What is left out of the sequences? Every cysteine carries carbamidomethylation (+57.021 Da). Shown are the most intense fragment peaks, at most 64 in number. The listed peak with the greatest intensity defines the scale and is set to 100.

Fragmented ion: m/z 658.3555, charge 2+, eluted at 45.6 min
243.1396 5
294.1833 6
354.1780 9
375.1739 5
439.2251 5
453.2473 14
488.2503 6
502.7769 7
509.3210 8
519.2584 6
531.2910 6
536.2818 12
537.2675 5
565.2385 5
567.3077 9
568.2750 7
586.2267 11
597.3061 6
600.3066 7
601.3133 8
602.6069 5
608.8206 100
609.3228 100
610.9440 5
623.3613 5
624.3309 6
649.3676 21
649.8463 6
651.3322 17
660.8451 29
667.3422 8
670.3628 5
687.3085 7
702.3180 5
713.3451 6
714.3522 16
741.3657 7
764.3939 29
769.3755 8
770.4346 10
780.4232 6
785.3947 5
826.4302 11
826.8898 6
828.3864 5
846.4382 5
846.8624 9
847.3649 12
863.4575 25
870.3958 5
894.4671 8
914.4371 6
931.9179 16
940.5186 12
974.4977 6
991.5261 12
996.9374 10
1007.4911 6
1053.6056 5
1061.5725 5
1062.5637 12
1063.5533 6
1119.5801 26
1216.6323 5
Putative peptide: VPGAQVDINQFK - 0.99
Modified residues: none
Error: +2.5 ppm
Backbone bonds with an ion: 10 of 11
Neutral mass: 1314.696 Da
Residues whose order the peaks leave open: F11-K12
Annotation:
243.1396 5 unassigned
294.1833 6 y2
354.1780 9 internal PGAQ
375.1739 5 unassigned
439.2251 5 unassigned
453.2473 14 b5
488.2503 6 unassigned
502.7769 7 unassigned
509.3210 8 unassigned
519.2584 6 y4-17
531.2910 6 unassigned
536.2818 12 y4
537.2675 5 unassigned
565.2385 5 unassigned
567.3077 9 unassigned
568.2750 7 internal PGAQVD
586.2267 11 unassigned
597.3061 6 unassigned
600.3066 7 y11-17^2
601.3133 8 unassigned
602.6069 5 unassigned
608.8206 100 y11^2
609.3228 100 y11^2 iso1
610.9440 5 unassigned
623.3613 5 unassigned
624.3309 6 unassigned
649.3676 21 y5
649.8463 6 precursor-17^2
651.3322 17 unassigned
660.8451 29 unassigned
667.3422 8 b7
670.3628 5 unassigned
687.3085 7 unassigned
702.3180 5 unassigned
713.3451 6 unassigned
714.3522 16 unassigned
741.3657 7 unassigned
764.3939 29 y6
769.3755 8 unassigned
770.4346 10 unassigned
780.4232 6 b8
785.3947 5 unassigned
826.4302 11 unassigned
826.8898 6 unassigned
828.3864 5 unassigned
846.4382 5 y7-17
846.8624 9 unassigned
847.3649 12 unassigned
863.4575 25 y7
870.3958 5 unassigned
894.4671 8 b9
914.4371 6 unassigned
931.9179 16 unassigned
940.5186 12 unassigned
974.4977 6 y8-17
991.5261 12 y8
996.9374 10 unassigned
1007.4911 6 unassigned
1053.6056 5 unassigned
1061.5725 5 unassigned
1062.5637 12 y9
1063.5533 6 unassigned
1119.5801 26 y10
1216.6323 5 y11

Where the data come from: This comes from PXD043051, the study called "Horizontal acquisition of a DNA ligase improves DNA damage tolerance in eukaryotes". This sample is of Adineta vaga origin. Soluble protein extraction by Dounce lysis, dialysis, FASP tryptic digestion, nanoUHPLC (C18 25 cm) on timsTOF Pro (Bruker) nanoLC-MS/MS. Sample conditions: material: whole animal soluble protein extract. The protein sample was treated with trypsin for digestion. Instrument = timsTOF Pro.